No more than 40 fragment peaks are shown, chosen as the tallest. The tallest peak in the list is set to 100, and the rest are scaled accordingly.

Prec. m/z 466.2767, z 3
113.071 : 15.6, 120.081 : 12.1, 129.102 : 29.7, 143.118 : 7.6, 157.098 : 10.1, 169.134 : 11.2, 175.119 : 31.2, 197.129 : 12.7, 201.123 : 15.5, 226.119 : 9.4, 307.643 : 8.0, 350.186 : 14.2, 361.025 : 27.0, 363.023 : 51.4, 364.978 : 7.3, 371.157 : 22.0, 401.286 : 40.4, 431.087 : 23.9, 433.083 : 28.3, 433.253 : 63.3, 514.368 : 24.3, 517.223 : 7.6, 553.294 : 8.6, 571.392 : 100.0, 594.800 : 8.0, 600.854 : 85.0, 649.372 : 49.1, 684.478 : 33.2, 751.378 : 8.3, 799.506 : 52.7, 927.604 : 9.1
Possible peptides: {"VPSADKDIGLLLR": "99%"}
Calculated monoisotopic mass: 1395.8086 Da | Explained intensity: 65% | Neutral mass: 1395.808 Da
Marked peaks: 175.12 y1, 401.29 y3, 514.37 y4, 571.39 y5, 684.48 y6, 799.51 y7, 927.60 y8, 600.85 y11++, 649.37 y12++, 433.25 y12+++, 197.13 b2, 169.13 a2, 371.16 internal PSAD

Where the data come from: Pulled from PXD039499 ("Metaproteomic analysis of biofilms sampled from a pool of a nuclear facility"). Digestion: trypsin. Acquisition was done on Q Exactive HF.